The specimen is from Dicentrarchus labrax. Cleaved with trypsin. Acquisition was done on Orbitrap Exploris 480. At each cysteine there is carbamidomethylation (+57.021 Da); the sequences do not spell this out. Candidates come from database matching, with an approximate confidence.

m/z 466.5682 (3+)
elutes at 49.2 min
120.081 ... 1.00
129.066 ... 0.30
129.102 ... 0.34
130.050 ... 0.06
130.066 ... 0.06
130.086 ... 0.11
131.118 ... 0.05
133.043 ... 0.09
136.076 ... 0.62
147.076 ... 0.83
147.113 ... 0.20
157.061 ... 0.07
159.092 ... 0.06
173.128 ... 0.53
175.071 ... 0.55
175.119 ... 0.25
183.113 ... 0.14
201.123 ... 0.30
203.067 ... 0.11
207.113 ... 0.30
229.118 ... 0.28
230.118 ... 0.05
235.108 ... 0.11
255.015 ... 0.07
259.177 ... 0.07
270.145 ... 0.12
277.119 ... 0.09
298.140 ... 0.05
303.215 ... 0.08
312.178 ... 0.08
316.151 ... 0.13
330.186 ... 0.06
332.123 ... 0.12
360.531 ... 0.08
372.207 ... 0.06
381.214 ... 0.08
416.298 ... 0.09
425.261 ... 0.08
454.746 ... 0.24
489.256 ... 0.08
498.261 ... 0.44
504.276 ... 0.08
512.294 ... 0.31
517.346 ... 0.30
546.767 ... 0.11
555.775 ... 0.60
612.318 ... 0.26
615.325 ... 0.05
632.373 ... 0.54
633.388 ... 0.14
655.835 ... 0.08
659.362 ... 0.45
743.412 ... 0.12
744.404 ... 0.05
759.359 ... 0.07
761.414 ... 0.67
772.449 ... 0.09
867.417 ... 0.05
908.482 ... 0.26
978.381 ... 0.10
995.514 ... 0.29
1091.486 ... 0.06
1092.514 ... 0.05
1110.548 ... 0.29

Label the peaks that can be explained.
* 120.08 = imm. F
* 129.10 = y1-H2O+
* 130.09 = y1-NH3+
* 147.08 = a2+
* 147.11 = y1+
* 157.06 = b2-H2O+
* 173.13 = int. SL-CO
* 175.07 = b2+
* 183.11 = int. SL-H2O
* 201.12 = int. SL
* 203.07 = int. DS
* 207.11 = int. SF-CO
* 229.12 = int. LD
* 235.11 = int. SF
* 259.18 = y4++
* 270.15 = b3-H2O+
* 277.12 = int. FE
* 298.14 = int. SLD-H2O
* 303.22 = y2+
* 316.15 = int. SLD
* 372.21 = y6-H2O++
* 381.21 = y6++
* 416.30 = y3+
* 454.75 = y7++
* 489.26 = y8-H2O++
* 498.26 = y8++
* 517.35 = y4+
* 546.77 = y9-H2O++
* 555.78 = y9++
* 612.32 = y10++
* 632.37 = y5+
* 655.84 = y11++
* 743.41 = y6-H2O+
* 761.41 = y6+
* 908.48 = y7+
* 995.51 = y8+
* 1110.55 = y9+

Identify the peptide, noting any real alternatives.
SSLDSFEDTLRK, probability 99%

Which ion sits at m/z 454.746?
m/z 454.746, ion y7++, the last 7 residues (FEDTLRK), charge 2+.